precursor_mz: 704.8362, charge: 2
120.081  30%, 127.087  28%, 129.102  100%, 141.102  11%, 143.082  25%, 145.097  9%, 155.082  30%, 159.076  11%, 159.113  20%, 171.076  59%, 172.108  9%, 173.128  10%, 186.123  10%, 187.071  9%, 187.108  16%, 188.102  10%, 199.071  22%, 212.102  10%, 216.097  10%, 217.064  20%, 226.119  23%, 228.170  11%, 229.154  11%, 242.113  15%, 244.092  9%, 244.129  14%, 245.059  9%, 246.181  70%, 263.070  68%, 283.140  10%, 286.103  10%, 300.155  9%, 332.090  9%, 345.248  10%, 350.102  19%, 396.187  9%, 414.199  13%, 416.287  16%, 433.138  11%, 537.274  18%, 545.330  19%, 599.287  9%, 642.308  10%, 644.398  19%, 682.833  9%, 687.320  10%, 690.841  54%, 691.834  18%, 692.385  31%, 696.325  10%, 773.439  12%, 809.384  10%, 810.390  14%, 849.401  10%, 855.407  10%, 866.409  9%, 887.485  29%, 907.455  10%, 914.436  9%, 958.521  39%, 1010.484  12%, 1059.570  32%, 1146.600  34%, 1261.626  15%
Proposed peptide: M(+15.99)DSTANEVEAVKV, 99%
Formula: C57H97N15O24S
Calculated mass: 1407.6552 Da
Mass error: +1.9 ppm
Protein match: Protein disulfide-isomerase (P4HB, P07237)
Protein positions: 425-437
Species: Homo sapiens
Observed mass: 1407.658 Da
Ions assigned: 246.18 (y2) | 345.25 (y3) | 416.29 (y4) | 545.33 (y5) | 644.40 (y6) | 773.44 (y7) | 887.49 (y8) | 958.52 (y9) | 1059.57 (y10) | 1146.60 (y11) | 1261.63 (y12) | 263.07 (b2) | 350.10 (b3) | 228.17 (y2-H2O) | 229.15 (y2-NH3) | 199.07 (b2-CH4SO) | 245.06 (b2-H2O) | 286.10 (b3-CH4SO) | 332.09 (b3-H2O) | 433.14 (b4-H2O) | 696.33 (precursor-NH3++) | 300.16 (VEA internal) | 414.20 (ANEV internal)

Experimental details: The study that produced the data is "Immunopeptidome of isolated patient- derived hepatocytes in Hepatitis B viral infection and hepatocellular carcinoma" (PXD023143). The sample was taken from Homo sapiens. Sample details: extract: HLA-I bound peptides (immunoprecipitation). Digestion: none; peptides measured without protease treatment. Tandem mass spectra were obtained on Orbitrap Fusion Lumos by means of HCD fragmentation.